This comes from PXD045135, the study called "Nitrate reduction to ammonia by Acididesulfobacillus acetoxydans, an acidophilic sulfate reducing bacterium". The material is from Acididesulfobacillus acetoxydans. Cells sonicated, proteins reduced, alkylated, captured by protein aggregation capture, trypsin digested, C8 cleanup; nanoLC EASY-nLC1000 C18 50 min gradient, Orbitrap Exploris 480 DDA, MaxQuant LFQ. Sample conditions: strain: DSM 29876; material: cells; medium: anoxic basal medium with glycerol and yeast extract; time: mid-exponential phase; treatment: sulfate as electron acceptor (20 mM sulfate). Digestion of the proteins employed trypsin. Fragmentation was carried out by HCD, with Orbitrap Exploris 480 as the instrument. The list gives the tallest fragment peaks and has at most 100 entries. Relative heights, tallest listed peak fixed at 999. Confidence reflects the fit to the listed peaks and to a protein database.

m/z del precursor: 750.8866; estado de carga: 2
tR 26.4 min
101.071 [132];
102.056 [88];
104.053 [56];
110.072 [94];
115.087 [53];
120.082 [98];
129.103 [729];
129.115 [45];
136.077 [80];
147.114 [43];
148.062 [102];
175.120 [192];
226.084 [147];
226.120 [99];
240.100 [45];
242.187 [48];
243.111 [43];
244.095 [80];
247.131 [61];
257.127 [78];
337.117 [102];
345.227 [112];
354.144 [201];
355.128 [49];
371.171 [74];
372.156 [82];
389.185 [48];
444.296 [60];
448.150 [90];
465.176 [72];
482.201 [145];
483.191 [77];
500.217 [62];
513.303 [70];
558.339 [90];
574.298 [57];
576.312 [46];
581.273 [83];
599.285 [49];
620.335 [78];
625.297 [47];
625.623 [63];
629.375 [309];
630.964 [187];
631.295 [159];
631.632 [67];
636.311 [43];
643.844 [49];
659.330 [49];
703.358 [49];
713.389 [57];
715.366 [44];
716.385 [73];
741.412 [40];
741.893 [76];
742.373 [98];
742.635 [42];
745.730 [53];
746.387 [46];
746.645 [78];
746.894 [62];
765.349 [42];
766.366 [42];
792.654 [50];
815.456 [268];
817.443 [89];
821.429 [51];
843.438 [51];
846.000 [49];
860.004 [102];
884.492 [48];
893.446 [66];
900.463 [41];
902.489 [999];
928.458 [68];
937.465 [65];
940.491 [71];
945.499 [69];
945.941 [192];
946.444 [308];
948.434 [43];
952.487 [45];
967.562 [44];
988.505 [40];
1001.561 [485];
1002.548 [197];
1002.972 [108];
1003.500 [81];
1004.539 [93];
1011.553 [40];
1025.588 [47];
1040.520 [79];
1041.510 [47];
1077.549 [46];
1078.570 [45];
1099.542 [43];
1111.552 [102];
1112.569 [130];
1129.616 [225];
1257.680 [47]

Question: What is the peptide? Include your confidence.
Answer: ENQQVSWANVGLR
Assignment confidence: firm

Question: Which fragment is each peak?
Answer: 175.120 [y1]; 345.227 [y3]; 444.296 [y4]; 558.339 [y5]; 629.375 [y6]; 815.456 [y7]; 902.489 [y8]; 1001.561 [y9]; 1129.616 [y10]; 1257.680 [y11]; 244.095 [b2]; 372.156 [b3]; 500.217 [b4]; 599.285 [b5]; 884.492 [y8-H2O]; 620.335 [y11-H2O^2+]; 226.084 [b2-H2O]; 354.144 [b3-H2O]; 355.128 [b3-NH3]; 482.201 [b4-H2O]; 483.191 [b4-NH3]; 581.273 [b5-H2O]; 102.056 [a1]; 742.373 [precursor-NH3^2+]; 243.111 [internal NQ]; 257.127 [internal QQ]; 371.171 [internal NQQ]; 101.071 [Imm-Q]; 129.115 [Imm-R]
Likely interfering peptide: IKKEAAIAEAIAFKETEMQK [z=3] - 147.114 [y1]; 242.187 [b2]; 636.311 [y5]; 765.349 [y6]; 893.446 [y7]; 1040.520 [y8]; 1111.552 [y9]